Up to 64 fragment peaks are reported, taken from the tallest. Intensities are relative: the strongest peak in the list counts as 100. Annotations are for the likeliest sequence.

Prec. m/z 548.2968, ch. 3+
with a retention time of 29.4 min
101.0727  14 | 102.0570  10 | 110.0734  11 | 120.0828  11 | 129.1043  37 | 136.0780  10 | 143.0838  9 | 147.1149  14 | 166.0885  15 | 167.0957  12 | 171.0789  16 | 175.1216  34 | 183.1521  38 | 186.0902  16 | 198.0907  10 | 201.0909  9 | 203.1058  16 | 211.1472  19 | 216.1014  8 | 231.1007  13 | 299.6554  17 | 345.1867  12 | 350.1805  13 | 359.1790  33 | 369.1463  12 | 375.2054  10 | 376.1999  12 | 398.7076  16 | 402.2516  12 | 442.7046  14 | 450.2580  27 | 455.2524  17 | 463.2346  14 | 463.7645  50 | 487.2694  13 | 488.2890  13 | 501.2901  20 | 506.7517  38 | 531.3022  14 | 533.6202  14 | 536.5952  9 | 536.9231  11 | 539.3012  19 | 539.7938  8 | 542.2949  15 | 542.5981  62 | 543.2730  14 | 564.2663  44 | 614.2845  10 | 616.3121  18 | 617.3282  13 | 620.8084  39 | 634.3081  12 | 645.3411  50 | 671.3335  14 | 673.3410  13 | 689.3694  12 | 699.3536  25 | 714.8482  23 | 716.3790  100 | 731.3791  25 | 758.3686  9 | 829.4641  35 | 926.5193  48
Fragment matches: 102.06 [immonium E] | 175.12 [y1] | 299.66 [b5-H2O²⁺] | 350.18 [b6-H2O²⁺] | 398.71 [b7-H2O²⁺] | 402.25 [y3] | 455.25 [b8-H2O²⁺] | 463.76 [y8²⁺] | 487.27 [b4] | 542.29 [precursor-H2O³⁺] | 616.31 [b5] | 645.34 [y5] | 699.35 [b6-H2O] | 716.38 [y6] | 829.46 [y7] | 926.52 [y8]
Proposed peptide: RSDKETPLANENIR, very strong
Mods: none | Elemental formula: C67H115N23O25 | Precursor mass error: +15.3 ppm | Intensity explained: 36% | Measured neutral mass: 1641.869 Da

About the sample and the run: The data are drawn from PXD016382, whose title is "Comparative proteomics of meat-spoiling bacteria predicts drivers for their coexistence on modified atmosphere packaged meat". The digestion used trypsin. How were the spectra acquired? On Q Exactive HF-X, using HCD.